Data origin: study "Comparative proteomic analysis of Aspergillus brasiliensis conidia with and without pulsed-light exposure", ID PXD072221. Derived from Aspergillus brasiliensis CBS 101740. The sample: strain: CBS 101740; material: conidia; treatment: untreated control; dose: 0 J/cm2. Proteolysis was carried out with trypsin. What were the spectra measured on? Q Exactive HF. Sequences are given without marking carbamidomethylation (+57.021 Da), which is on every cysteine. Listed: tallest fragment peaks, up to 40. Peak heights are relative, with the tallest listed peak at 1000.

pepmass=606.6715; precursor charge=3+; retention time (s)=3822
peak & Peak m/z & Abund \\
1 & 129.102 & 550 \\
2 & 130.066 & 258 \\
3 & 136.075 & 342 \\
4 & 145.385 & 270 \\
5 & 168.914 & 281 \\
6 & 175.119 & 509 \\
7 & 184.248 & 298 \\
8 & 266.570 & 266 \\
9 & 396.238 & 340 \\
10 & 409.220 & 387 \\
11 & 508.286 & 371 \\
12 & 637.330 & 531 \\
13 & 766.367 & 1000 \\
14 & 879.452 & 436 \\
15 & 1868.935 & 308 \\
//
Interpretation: GKEIVTPTIIEEVSFR (confidence 0.90)
Theoretical neutral mass: 1816.9935 Da | Bonds covered: 6 of 15 | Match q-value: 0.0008 | Species: Aspergillus brasiliensis | Precursor neutral mass: 1816.993 Da | Stretches of unproven order: G1-I9, S14-F15
Ions assigned: 175.119 = y1+; 409.220 = y3+; 508.286 = y4+; 637.330 = y5+; 766.367 = y6+; 879.452 = y7+